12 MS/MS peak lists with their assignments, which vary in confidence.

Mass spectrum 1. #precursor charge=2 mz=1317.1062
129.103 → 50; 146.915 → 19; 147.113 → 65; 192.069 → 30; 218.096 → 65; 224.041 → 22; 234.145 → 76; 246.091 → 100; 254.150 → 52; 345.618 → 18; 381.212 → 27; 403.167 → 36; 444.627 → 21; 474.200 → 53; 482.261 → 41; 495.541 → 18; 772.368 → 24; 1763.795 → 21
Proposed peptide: AC[+71.0371]IDLNAVEYNRPMEETMTFSK (very likely, 90%)
From protein: 5-dehydro-2-deoxygluconokinase (iolC, P42414); Observed mass: 2632.198 Da
What each peak is: y1-H2O = 129.103; y1 = 147.113; a2 = 218.096; y2 = 234.145; b2 = 246.091; y3 = 381.212; int. C[+71.0371]ID = 403.167; b4 = 474.200; y4 = 482.261; b7 = 772.368

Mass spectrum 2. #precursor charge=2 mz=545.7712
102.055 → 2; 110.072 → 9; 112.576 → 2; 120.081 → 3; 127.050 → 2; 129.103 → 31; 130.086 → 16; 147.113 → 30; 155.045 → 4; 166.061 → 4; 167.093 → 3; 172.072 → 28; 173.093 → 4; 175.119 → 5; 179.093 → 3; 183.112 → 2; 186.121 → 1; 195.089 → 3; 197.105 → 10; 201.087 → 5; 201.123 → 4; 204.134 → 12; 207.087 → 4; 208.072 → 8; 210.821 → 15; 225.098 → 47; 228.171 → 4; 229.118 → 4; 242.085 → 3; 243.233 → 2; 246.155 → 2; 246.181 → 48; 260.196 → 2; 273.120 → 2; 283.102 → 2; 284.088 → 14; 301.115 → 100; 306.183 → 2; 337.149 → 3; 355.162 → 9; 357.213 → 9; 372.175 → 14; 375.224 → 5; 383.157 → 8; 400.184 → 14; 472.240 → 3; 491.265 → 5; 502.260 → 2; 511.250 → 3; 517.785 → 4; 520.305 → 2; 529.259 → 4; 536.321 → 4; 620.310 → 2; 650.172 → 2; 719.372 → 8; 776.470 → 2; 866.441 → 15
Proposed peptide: SHFVEGC[+71.0371]LK (very likely, 90%)
From protein: DNA polymerase III subunit alpha (dnaE, O34623); Observed mass: 1089.528 Da
What each peak is: imm. E = 102.055; imm. H = 110.072; imm. F = 120.081; y1-H2O = 129.103; y1-NH3 = 130.086; y1 = 147.113; a2 = 197.105; b2-H2O = 207.087; b2 = 225.098; y2 = 260.196; y4 = 491.265; y8(2+) = 502.260; y5 = 620.310; y6 = 719.372; y7 = 866.441

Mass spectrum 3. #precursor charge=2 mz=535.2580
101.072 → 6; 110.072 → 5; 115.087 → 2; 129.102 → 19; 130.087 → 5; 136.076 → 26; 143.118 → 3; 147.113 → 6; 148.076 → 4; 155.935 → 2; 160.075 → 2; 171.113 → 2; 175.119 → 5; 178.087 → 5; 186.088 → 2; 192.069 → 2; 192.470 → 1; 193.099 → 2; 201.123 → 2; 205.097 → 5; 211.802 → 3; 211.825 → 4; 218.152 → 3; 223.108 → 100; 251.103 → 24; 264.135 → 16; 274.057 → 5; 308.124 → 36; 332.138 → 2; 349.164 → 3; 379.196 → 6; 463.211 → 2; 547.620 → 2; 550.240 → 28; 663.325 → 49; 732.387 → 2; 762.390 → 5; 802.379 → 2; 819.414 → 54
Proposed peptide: SYGVLSNC[+71.0371]R (very likely, 90%)
From protein: Protein-arginine kinase (mcsB, P37570); Observed mass: 1068.501 Da
What each peak is: imm. Y = 136.076; y1 = 175.119; int. LS = 201.123; a2 = 223.108; b2 = 251.103; b3 = 308.124; y2-NH3 = 332.138; y2 = 349.164; y3 = 463.211; y4 = 550.240; y5 = 663.325; y6 = 762.390; y7 = 819.414

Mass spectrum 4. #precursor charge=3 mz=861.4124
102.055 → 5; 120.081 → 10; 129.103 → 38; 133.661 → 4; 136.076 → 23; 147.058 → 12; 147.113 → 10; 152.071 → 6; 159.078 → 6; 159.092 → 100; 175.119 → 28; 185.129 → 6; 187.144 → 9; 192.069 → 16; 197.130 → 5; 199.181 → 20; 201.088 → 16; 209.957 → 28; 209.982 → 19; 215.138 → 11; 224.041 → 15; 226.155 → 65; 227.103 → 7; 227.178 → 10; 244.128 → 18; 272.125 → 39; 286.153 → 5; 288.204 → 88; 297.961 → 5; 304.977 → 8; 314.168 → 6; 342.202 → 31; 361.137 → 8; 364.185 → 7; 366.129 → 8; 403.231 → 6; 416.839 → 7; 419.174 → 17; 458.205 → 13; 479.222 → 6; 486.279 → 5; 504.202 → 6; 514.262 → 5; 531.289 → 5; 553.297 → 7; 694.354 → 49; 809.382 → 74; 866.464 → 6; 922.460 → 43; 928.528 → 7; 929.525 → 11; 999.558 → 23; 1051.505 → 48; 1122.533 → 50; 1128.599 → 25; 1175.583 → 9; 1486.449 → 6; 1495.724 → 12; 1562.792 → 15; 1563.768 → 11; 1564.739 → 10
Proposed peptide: DGVWC[+71.0371]YPKPETIAELDYQDLR (very likely, 90%)
From protein: Putative DNA-3-methyladenine glycosylase YfjP (yfjP, O31544); Observed mass: 2581.215 Da
What each peak is: imm. E = 102.055; imm. Y = 136.076; imm. W = 159.092; y1 = 175.119; int. IA = 185.129; int. TI-CO = 187.144; int. TI-H2O = 197.130; int. AE = 201.088; int. TI = 215.138; int. PK = 226.155; int. PE = 227.103; a3 = 244.128; b3 = 272.125; y2 = 288.204; int. WC[+71.0371] = 361.137; y3 = 403.231; b4 = 458.205; y4-NH3 = 514.262; y4 = 531.289; int. PKPET = 553.297; y5 = 694.354; y6 = 809.382; y7 = 922.460; y8 = 1051.505

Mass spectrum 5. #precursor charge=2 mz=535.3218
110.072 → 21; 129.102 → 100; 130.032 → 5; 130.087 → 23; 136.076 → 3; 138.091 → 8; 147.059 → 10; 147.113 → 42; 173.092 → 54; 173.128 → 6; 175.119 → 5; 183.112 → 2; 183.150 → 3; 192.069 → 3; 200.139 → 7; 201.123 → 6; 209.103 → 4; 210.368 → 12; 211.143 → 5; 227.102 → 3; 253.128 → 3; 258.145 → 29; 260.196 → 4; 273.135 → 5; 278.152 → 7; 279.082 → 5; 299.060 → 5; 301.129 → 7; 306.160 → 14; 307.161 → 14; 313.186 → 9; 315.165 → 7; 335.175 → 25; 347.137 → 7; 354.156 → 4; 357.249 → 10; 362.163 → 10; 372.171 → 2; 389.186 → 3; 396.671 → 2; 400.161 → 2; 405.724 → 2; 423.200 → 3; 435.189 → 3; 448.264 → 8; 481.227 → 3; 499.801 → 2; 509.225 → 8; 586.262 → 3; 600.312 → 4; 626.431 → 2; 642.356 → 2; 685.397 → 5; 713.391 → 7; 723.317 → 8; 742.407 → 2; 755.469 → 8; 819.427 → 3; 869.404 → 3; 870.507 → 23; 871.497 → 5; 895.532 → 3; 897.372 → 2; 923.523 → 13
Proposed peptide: AKDERIPLK (near certain, 99%)
Modified residues: none; Formula: C47H84N14O14; Explained intensity: 43%; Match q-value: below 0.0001; From protein: Probable 6-phospho-beta-glucosidase (licH, P46320); Observed mass: 1068.629 Da; Order taken from the database: none
What each peak is: y1-H2O = 129.102; y1-NH3 = 130.087; y1 = 147.113; b2-NH3 = 183.112; b2 = 200.139; y2 = 260.196; b3 = 315.165; y3 = 357.249; b7(2+) = 405.724; y8(2+) = 499.801; b5 = 600.312; y5 = 626.431; a6 = 685.397; b6 = 713.391; y6 = 755.469; y7 = 870.507; a8 = 895.532; b8 = 923.523

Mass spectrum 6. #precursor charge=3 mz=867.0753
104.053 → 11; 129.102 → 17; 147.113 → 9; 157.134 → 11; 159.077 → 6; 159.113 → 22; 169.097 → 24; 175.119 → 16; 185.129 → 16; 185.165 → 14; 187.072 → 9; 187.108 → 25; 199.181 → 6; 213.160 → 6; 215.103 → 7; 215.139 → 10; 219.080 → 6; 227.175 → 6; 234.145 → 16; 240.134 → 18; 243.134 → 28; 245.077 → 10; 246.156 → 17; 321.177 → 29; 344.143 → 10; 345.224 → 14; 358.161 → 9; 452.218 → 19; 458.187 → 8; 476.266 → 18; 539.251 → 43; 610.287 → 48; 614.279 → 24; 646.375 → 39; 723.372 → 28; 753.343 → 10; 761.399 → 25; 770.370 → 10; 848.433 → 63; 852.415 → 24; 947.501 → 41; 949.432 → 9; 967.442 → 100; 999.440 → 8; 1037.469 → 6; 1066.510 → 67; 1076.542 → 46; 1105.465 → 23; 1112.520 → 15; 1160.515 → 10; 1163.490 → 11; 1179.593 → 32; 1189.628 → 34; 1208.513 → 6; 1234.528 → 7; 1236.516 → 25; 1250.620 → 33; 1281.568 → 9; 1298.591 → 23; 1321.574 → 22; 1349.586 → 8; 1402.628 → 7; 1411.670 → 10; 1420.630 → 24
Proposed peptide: VSAGEDDTSKDMLALVDELASMSSK (near certain, 99%)
Modified residues: none; Formula: C106H179N27O44S2; Explained intensity: 59%; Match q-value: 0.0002; From protein: NADH dehydrogenase (ahpF, P42974); Observed mass: 2598.204 Da; Order taken from the database: V1-S2, A3-D11
What each peak is: imm. M = 104.053; y1-H2O = 129.102; y1 = 147.113; int. LA-CO = 157.134; int. SA = 159.077; a2 = 159.113; b2-H2O = 169.097; int. LA = 185.129; int. LV-CO = 185.165; int. GE = 187.072; b2 = 187.108; int. LV = 213.160; int. VD = 215.103; int. EL-CO = 215.139; int. SM = 219.080; y2 = 234.145; b3-H2O = 240.134; int. EL = 243.134; int. ED = 245.077; y3 = 321.177; int. VDE = 344.143; int. DEL = 358.161; y4 = 452.218; y5 = 539.251; y6 = 610.287; y7 = 723.372; y8 = 852.415; y9-H2O = 949.432; y9 = 967.442; y10 = 1066.510; b11 = 1105.465; y11 = 1179.593; a12 = 1208.513; b12 = 1236.516; b13 = 1349.586; b14-H2O = 1402.628; b14 = 1420.630

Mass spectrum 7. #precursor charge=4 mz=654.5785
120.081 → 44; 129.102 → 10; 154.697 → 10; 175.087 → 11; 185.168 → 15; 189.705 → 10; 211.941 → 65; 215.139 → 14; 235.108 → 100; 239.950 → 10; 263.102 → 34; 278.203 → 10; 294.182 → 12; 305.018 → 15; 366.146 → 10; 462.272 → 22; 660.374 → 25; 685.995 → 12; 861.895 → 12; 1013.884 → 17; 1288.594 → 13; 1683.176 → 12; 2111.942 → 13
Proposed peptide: DFEDVFEKYDVIVGPTTPTPAFK (toss-up, 60%)
Observed mass: 2614.285 Da
What each peak is: imm. F = 120.081; y1-H2O = 129.102; a2 = 235.108; b2 = 263.102; y2 = 294.182; y4 = 462.272; y6 = 660.374

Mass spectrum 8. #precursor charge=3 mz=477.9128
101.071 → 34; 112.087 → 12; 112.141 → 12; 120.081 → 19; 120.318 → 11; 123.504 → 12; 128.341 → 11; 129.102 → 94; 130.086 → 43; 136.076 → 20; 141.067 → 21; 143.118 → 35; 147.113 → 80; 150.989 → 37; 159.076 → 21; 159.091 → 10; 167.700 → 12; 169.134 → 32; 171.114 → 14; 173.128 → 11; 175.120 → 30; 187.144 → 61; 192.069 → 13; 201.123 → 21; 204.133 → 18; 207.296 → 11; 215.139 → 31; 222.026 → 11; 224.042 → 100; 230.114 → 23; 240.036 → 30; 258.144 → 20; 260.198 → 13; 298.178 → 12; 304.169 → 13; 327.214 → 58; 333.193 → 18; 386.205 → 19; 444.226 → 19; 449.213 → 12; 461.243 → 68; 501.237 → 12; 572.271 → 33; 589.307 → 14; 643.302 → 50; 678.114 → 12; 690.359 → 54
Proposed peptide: ADKADAAVTQQWK (near certain, 99%)
Modified residues: none; Formula: C62H98N18O21; Explained intensity: 43%; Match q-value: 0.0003; From protein: Ribosome biogenesis GTPase A (rbgA, O31743); Observed mass: 1430.717 Da; Order taken from the database: A1-A4
What each peak is: imm. Q = 101.071; y1-H2O = 129.102; y1-NH3 = 130.086; y1 = 147.113; a2 = 159.076; imm. W = 159.091; y2 = 333.193; b4 = 386.205; y3-NH3 = 444.226; y3 = 461.243; b5 = 501.237; b6 = 572.271; y4 = 589.307; b7 = 643.302; y5 = 690.359

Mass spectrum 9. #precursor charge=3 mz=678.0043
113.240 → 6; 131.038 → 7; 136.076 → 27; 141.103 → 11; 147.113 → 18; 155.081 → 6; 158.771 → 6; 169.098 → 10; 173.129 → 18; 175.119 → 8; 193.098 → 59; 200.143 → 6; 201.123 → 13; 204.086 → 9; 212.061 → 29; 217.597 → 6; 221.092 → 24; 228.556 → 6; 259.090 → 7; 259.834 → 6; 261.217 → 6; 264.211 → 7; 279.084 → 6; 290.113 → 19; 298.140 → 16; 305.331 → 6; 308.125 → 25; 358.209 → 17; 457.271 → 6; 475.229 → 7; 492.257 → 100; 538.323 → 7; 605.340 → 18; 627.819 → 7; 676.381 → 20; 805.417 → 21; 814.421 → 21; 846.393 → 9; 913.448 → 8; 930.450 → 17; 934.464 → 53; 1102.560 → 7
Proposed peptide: VGDTITSAANPAEEALPGYR (very likely, 90%)
Modified residues: none; Formula: C87H138N24O32; Explained intensity: 59%; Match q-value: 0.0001; From protein: Elongation factor 4 (lepA, P37949); Observed mass: 2030.991 Da; Order taken from the database: V1-N10, P11-A12, P17-Y19
What each peak is: imm. Y = 136.076; int. PA-CO = 141.103; int. PG = 155.081; int. PA = 169.098; y1 = 175.119; int. GY-CO = 193.098; int. GY = 221.092; int. PAE = 298.140; y4-NH3 = 475.229; y4 = 492.257; y5 = 605.340; y6 = 676.381; y7 = 805.417; b10 = 930.450; y8 = 934.464; y10 = 1102.560

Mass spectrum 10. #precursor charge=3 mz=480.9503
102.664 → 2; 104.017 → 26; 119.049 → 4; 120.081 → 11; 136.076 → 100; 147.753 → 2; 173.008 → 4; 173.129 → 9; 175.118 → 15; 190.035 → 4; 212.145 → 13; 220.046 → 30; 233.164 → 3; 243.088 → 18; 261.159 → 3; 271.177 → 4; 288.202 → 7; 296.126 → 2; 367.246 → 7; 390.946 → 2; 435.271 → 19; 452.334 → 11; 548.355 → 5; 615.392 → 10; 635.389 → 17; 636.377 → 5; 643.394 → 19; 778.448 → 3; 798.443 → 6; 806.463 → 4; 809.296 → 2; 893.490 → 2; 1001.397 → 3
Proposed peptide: RPLLYYSLFLR (near certain, 99%)
Modified residues: none; Formula: C71H109N17O15; Explained intensity: 60%; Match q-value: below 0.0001; From protein: Transcription-repair-coupling factor (mfd, P37474); Observed mass: 1439.829 Da; Order taken from the database: R1-L3, L4-Y5
What each peak is: imm. F = 120.081; imm. Y = 136.076; y1 = 175.118; int. LF-CO = 233.164; int. LF = 261.159; y2-NH3 = 271.177; y2 = 288.202; b3 = 367.246; y3 = 435.271; y4 = 548.355; y5 = 635.389; b5 = 643.394; y6 = 798.443; b6 = 806.463; b7 = 893.490

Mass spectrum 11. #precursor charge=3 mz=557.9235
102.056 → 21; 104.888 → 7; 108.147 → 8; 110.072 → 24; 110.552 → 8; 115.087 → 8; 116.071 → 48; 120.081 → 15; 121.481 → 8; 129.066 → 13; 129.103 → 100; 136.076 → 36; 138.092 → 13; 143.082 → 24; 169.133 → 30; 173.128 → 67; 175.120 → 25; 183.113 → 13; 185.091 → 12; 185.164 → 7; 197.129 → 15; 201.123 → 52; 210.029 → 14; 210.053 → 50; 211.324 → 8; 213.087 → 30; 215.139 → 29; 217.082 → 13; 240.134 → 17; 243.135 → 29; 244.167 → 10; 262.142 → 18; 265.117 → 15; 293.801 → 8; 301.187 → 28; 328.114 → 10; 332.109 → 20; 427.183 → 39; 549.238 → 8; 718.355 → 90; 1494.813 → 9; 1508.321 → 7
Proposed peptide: TDDPDVDPVGSC[+71.0371]VGPK (very likely, 90%)
From protein: Transcription termination/antitermination protein NusA (nusA, P32727); Observed mass: 1670.749 Da
What each peak is: y1-H2O = 129.103; b2 = 217.082; y2 = 244.167; y3 = 301.187; b3 = 332.109; y7 = 718.355

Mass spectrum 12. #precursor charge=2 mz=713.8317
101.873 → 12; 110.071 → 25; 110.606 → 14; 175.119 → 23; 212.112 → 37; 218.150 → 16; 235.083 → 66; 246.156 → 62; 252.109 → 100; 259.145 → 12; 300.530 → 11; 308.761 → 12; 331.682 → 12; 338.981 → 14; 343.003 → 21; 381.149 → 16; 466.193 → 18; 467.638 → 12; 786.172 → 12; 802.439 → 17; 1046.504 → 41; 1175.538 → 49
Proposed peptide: NHEDEGKLEEAR (very likely, 90%)
Modified residues: none; Formula: C57H91N19O24; Explained intensity: 67%; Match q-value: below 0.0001; From protein: Serine hydroxymethyltransferase (glyA, P39148); Observed mass: 1425.649 Da; Order taken from the database: N1-H2, D4-E5, G6-E10
What each peak is: imm. H = 110.071; y1 = 175.119; b2-NH3 = 235.083; y2 = 246.156; b2 = 252.109; b3 = 381.149; y7 = 802.439; y9 = 1046.504; y10 = 1175.538

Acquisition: Species sampled: Bacillus subtilis subsp. subtilis str. 168. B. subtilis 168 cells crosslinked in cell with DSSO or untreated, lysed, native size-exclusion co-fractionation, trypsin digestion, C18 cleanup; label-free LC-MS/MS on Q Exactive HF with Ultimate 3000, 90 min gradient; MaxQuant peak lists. Peptides were generated by digestion with trypsin.